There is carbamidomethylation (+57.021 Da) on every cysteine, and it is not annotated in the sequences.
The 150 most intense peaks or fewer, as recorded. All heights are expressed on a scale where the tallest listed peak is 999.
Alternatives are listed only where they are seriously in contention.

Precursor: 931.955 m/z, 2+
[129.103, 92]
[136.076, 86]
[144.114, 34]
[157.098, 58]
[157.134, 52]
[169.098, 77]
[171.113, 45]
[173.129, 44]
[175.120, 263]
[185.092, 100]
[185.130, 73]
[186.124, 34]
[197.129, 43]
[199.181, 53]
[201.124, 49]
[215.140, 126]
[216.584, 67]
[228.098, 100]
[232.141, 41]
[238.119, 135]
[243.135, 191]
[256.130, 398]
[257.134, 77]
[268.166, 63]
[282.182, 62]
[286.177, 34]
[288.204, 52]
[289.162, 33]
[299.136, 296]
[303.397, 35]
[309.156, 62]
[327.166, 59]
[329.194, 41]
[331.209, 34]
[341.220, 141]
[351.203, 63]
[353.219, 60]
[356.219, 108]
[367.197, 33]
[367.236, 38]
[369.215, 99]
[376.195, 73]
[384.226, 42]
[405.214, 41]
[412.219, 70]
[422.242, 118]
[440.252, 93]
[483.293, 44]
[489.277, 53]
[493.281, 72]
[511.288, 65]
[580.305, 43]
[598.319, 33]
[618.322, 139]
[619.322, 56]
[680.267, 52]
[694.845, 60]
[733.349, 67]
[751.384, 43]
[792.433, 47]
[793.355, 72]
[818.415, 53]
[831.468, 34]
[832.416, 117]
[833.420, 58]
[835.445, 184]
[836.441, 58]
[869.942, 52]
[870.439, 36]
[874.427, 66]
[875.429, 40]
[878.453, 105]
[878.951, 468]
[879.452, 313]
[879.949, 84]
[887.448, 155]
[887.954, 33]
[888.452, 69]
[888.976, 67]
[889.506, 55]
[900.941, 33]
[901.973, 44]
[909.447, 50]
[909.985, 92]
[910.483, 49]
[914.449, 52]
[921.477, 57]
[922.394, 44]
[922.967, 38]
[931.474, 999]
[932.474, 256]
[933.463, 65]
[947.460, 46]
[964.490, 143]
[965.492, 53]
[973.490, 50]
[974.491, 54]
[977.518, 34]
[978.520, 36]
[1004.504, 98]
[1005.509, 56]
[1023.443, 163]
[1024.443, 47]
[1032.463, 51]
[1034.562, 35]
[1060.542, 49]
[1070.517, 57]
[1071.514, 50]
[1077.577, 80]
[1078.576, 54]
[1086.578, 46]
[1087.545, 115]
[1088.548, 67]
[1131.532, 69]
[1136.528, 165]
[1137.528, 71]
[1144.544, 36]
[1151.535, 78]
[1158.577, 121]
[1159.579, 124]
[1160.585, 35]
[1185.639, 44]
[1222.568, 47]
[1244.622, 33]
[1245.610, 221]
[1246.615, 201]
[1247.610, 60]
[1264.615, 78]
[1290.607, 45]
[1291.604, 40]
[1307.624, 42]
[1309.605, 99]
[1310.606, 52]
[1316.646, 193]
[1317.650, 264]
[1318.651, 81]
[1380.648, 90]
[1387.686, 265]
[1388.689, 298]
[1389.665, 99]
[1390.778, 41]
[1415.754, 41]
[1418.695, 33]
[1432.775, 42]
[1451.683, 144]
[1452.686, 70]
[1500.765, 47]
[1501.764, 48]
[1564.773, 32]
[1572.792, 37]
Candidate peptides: no peptide assigned

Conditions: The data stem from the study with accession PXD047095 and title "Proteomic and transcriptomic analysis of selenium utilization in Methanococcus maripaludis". organism=Methanococcus maripaludis. Experimental condition: strain: JJ (DSM 2067); genome: CP026606; material: cells; medium: McSe medium. Digestion of the proteins employed trypsin. Instrument and fragmentation method: Q Exactive, HCD.